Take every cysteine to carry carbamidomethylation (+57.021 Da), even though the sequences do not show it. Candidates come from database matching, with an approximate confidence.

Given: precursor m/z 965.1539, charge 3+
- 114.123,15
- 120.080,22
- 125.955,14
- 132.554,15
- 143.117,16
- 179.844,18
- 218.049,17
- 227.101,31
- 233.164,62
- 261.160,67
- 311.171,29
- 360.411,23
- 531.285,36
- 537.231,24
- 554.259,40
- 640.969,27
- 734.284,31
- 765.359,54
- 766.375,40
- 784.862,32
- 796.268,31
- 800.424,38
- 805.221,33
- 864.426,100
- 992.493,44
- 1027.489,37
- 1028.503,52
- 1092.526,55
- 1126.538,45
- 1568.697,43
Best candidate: FLIGIGQTEM(+15.99)AVSPVNQDIVSM(+15.99)GANAAK, 60%
Observed mass: 2892.440 Da
Matched peaks: y6+ (531.29); y8+ (765.36); y9+ (864.43); y11+ (1092.53); b2+ (261.16); y9-CH4SO+ (800.42); a2+ (233.16); PVN internal (311.17); PVNQD internal (554.26); Imm-F (120.08)

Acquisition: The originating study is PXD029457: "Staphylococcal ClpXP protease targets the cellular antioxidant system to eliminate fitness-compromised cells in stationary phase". The sample comes from Staphylococcus aureus. The digesting enzyme was trypsin. Measurements were performed with Orbitrap Fusion Lumos as the instrument.